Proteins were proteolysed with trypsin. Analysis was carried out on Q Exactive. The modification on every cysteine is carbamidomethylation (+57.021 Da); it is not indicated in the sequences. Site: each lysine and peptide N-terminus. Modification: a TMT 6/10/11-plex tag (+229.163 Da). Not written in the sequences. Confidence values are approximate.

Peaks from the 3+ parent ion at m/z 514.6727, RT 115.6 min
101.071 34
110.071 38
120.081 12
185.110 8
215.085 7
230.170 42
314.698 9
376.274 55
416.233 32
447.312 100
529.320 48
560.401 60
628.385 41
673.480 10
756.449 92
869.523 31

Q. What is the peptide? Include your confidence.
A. ADIVQLLLAK (confidence 99%)

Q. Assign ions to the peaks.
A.
y1	376.274
y2	447.312
y3	560.401
y4	673.480
b2	416.233
b3	529.320
b4	628.385
b5	756.449
b6	869.523
imm Q	101.071
intact tag	230.170

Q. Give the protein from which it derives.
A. Osteoclast-stimulating factor 1 (Ostf1, Q62422), residues 153 to 162.

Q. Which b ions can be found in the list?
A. b2, b3, b4, b5 and b6.